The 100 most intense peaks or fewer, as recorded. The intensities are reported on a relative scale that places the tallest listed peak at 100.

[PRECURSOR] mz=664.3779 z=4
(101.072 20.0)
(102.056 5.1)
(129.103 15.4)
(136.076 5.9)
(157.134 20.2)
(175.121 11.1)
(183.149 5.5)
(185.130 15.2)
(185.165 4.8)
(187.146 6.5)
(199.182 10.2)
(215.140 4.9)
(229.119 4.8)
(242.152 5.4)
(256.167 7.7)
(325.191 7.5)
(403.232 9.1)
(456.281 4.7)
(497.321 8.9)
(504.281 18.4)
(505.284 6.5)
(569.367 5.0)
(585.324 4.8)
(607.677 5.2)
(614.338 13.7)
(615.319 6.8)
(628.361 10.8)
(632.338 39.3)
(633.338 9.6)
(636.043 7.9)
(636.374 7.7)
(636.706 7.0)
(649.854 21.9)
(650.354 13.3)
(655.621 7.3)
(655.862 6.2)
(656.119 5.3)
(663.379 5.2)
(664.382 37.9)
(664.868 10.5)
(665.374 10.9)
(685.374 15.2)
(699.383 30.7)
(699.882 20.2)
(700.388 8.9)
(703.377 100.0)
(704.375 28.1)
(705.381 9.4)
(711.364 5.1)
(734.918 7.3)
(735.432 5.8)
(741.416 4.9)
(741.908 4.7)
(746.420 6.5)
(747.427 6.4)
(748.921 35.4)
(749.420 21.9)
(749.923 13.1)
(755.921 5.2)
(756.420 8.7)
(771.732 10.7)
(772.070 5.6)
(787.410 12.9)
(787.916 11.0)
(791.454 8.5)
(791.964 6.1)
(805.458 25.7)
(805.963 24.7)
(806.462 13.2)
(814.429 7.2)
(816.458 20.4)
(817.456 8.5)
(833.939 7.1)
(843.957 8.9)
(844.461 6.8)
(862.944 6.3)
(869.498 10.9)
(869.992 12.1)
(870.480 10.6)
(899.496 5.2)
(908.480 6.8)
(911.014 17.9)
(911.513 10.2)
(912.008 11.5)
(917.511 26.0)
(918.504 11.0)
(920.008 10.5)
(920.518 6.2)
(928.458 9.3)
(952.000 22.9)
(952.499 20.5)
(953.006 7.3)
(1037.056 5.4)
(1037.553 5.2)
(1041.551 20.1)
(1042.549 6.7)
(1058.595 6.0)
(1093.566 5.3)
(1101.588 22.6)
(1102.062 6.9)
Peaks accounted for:
* 703.377 = y(6)
* 632.338 = y(5)
* 748.921 = b(13)^2
* 699.383 = b(12)^2
* 704.375 = y(6)+i
* 917.511 = y(8)
* 805.458 = b(14)^2
* 805.963 = b(14)^2+i
* 749.420 = b(13)^2+i
* 649.854 = b(11)^2
* 816.458 = y(7)
* 157.134 = int(IA-CO)
* 699.882 = b(12)^2+i
* 1041.551 = b(9)
* 101.072 = Q immonium
* 504.281 = y(4)
* 911.014 = b(16)-H2O^2
* 685.374 = b(6)
* 185.130 = int(IA)
* 614.338 = y(5)-H2O
* 650.354 = b(11)^2+i
* 806.462 = b(14)^2+2i
* 749.923 = b(13)^2+2i
* 869.992 = b(15)^2+i
* 912.008 = b(16)-H2O^2+2i
* 175.121 = y(1)
* 869.498 = b(15)^2
* 628.361 = b(5)
* 920.008 = b(16)^2
* 911.513 = b(16)-H2O^2+i
* 633.338 = y(5)+i
* 705.381 = y(6)+2i
* 928.458 = b(8)
* 403.232 = y(3)
* 700.388 = b(12)^2+2i
* 497.321 = b(4)
* 817.456 = y(7)+i
* 734.918 = y(13)-NH3^2
* 814.429 = b(7)
* 615.319 = y(5)-NH3
* 1042.549 = b(9)+i
* 505.284 = y(4)+i
* 187.146 = int(TI-CO)
* 920.518 = b(16)^2+i
* 242.152 = int(LQ)
* 899.496 = y(8)-H2O
* 102.056 = E immonium
* 215.140 = int(TI)
* 585.324 = b(10)^2
* 229.119 = int(EV)
* 456.281 = int(KEVV)
Candidates:
* RQVLMGENLKEVVLQTIAQTVER (high, 99%)
Chemical formula: C114H200N34O36S | Monoisotopic mass: 2653.4585 Da | Error: +9.0 ppm | Matched intensity: 65% | Bond coverage: 18 of 22 | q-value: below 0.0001 | Order taken from the database: R1-L4, V21-E22

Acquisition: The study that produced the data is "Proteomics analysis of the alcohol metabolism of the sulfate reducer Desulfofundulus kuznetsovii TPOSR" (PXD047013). The sample is from Desulfofundulus sp. TPOSR. enzyme=trypsin. Peptides were fragmented with HCD and the spectra were recorded on Orbitrap Exploris 480.